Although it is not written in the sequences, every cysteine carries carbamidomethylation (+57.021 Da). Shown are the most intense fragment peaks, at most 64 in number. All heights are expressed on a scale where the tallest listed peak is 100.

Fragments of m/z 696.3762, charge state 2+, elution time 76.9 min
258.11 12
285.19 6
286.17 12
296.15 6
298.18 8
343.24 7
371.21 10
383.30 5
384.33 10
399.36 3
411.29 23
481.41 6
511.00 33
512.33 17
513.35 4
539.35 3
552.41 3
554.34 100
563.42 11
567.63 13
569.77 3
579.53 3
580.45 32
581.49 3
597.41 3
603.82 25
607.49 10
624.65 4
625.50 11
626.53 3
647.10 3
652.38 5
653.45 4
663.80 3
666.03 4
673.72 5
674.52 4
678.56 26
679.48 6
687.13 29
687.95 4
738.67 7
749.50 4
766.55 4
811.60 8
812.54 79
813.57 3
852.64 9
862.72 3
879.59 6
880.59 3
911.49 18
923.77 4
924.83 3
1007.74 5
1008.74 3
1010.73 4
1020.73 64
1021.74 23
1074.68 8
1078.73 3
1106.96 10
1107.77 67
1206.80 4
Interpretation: ANVPVVPGSDGLMK[Label:13C(6)15N(2)]
Estimated confidence: 0.99
Theoretical neutral mass: 1390.7370 Da; Matched intensity: 46%; Bond coverage: 7 of 13; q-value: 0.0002; Order taken from the database: A1-N2, P7-G11, M13-K14
Explained peaks:
y(2)+ +MK[Label:13C(6)15N(2)] 286.17
y(3)+ +L 399.36
y(8)+ 812.54
y(9)+ +V 911.49
y(10)+ +V 1010.73
y(11)+ +P 1107.77
y(12)+ +V 1206.80
y(12)++ 603.82
b(3)+ +ANV 285.19
b(5)+ +PV 481.41
b(6)+ +V 580.45
b(6)-NH3+ 563.42
a(6)+ 552.41
a(12)+ 1078.73
y(11)++ or y(5)-NH3+ 554.34
b(6)+ M+1 581.49
y(8)+ M+1 813.57

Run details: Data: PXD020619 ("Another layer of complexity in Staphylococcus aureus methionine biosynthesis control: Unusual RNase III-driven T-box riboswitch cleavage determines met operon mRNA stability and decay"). The sample material stems from Staphylococcus aureus subsp. aureus str. Newman. The proteins underwent trypsin digestion. The peptide ions were fragmented by CID. Low-resolution MS/MS; allow 0.5 m/z on fragment masses.